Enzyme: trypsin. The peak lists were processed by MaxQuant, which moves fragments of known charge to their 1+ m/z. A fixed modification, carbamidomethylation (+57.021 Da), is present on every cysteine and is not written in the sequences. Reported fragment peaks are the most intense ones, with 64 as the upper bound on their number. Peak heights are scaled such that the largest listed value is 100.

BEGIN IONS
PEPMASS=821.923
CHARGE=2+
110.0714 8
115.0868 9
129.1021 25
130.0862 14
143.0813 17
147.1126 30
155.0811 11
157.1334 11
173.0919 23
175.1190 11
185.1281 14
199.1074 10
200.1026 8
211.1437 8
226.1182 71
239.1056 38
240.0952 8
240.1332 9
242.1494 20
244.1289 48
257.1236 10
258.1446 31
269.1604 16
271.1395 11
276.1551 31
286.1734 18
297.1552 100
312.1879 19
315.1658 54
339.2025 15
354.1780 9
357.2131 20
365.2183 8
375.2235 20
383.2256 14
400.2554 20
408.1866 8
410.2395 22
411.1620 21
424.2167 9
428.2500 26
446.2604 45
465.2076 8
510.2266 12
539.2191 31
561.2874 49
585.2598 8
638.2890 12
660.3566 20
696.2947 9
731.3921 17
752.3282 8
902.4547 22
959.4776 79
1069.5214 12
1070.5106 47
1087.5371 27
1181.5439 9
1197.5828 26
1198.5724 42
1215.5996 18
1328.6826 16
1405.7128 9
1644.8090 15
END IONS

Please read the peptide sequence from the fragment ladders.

The precursor's neutral mass is 1641.831 Da, given m/z 821.923 and charge 2+.

y series from the C-terminal end, starting value H2O + H+ (19.018):
y1 147.1126: +128.0948 = K
y2 276.1551: +129.0425 = E
y3 375.2235: +99.0684 = V
y4 446.2604: +71.0369 = A
y5 561.2874: +115.0270 = D
y6 660.3566: +99.0692 = V
y7 731.3921: +71.0355 = A
y9 902.4547: +171.0626 = a gap that could be G + N
y10 959.4776: +57.0229 = G
y11 1087.5371: +128.0595 = Q
y12 1215.5996: +128.0625 = Q
y13 1328.6826: +113.0830 = L/I
Difference between MH+ and the last y ion: 314.16 = a gap that could be K + W, or Q + W

b ladder (N-terminus first), start = proton (1.007):
b2 143.0813: +142.0740 = a gap consistent with A + A
b3 244.1289: +101.0476 = T
b4 315.1658: +71.0369 = A
b5 428.2500: +113.0842 = L/I
b(n) 1197.5828: +769.3328 = a gap (residues unknown)

Together the steps give (142.0740 Da)TALQQG(171.0626 Da)AVDAVEK, with each open stretch written as its mass. L is written for L/I.

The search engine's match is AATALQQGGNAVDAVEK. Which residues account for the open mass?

The gap of 142.0740 is AA, calculated 142.074.
The gap of 171.0626 is GN, calculated 171.064.
Peptide mass: 1641.832 Da (calculated).

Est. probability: 99%
Fragment ions: y1 (147.1126) | y2 (276.1551) | y3 (375.2235) | y4 (446.2604) | y5 (561.2874) | y6 (660.3566) | y7 (731.3921) | y9 (902.4547) | y10 (959.4776) | y11 (1087.5371) | y12 (1215.5996) | y13 (1328.6826) | b2 (143.0813) | b3 (244.1289) | b4 (315.1658) | b5 (428.2500) | b13 (1197.5828) | y1-18 (129.1021) | y1-17 (130.0862) | y2-18 (258.1446) | y3-18 (357.2131) | y11-18 (1069.5214) | y11-17 (1070.5106) | y12-17 (1198.5724) | b3-18 (226.1182) | b4-18 (297.1552) | b5-18 (410.2395) | a2 (115.0868) | a5 (400.2554) | int. AT-18 (155.0811) | int. AL-28 (157.1334) | int. AT (173.0919) | int. AL (185.1281) | int. LQ (242.1494) | int. QQ (257.1236) | int. TAL (286.1734)